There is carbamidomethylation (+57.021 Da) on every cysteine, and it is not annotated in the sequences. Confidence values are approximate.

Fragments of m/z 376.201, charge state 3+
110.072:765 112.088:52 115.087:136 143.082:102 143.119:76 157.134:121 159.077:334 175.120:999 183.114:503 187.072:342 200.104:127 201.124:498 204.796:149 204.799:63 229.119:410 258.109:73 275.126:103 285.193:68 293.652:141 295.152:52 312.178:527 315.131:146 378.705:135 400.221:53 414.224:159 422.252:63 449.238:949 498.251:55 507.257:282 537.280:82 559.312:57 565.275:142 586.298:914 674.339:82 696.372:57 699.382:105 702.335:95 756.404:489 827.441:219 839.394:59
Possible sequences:
#1 LDAAGLHHHR	99%
Modified residues: none
Intensity explained: 83%
Protein: Axin-1 (AXIN1, O15169)
Position in protein: 524-533
Precursor neutral mass: 1125.581 Da
Residues the ladder does not order: none
Fragment matches: 110.072 -> immonium H | 112.088 -> immonium R-NH3 | 115.087 -> internal AA-CO | 143.082 -> internal AA | 159.077 -> internal DA-CO | 175.120 -> y1 | 187.072 -> internal DA | 200.104 -> internal AAG | 201.124 -> a2 | 229.119 -> b2 | 258.109 -> internal DAA | 275.126 -> internal HH | 293.652 -> y4(2+) | 295.152 -> y2-NH3 | 312.178 -> y2 | 315.131 -> internal DAAG | 378.705 -> y6(2+) | 414.224 -> y7(2+) | 449.238 -> y3 | 498.251 -> y9-H2O(2+) | 507.257 -> y9(2+) | 586.298 -> y4 | 699.382 -> y5 | 756.404 -> y6 | 827.441 -> y7

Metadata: The sample originates from Homo sapiens. Conditions of this sample: strain: U2OS; material: cells; method: Q Exactive HF; fraction: F1. The proteins were cleaved with trypsin. Fragmented by HCD.